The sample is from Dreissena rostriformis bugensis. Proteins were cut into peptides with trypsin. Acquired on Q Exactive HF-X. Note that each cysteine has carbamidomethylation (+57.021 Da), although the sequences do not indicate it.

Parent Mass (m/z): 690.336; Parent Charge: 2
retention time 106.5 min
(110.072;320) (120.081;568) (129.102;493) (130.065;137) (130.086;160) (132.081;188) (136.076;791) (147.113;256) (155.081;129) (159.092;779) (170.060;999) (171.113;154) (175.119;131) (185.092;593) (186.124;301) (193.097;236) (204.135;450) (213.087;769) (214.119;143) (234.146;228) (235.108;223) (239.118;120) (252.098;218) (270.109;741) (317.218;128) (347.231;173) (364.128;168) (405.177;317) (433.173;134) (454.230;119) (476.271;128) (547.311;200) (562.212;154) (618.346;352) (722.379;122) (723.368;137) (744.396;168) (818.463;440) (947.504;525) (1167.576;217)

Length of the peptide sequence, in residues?
It has 13 residues.

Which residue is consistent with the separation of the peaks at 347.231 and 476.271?
Taking the difference yields 129.040, in agreement with glutamate (E), residue mass 129.043.

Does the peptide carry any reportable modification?
Negative.

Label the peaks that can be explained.
immonium Y at 136.076 | b2 at 213.087 | b3 at 270.109 | a2 at 185.092 | y9 at 947.504 | y1-H2O at 129.102 | y8 at 818.463 | y6 at 618.346 | a4 at 405.177 | y1 at 147.113 | y2 at 234.146 | b3-H2O at 252.098 | y5 at 547.311 | y3 at 347.231 | y1-NH3 at 130.086 | b5 at 562.212 | b4 at 433.173 | int(PG) at 155.081 | y4 at 476.271

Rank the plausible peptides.
DPGYESIAAELSK
Confidence in the match: 0.99

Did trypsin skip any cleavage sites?
No.

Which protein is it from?
Sulfatase N-terminal domain-containing protein (DPMN_080497, A0A9D3YST6, Dreissena polymorpha), residues 476 to 488 (shared; other genes: 1).

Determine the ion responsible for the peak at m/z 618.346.
For m/z 618.346, the assignment is y6: the last 6 residues (AAELSK), charge 1+.

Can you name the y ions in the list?
y1, y2, y3, y4, y5, y6, y8 and y9.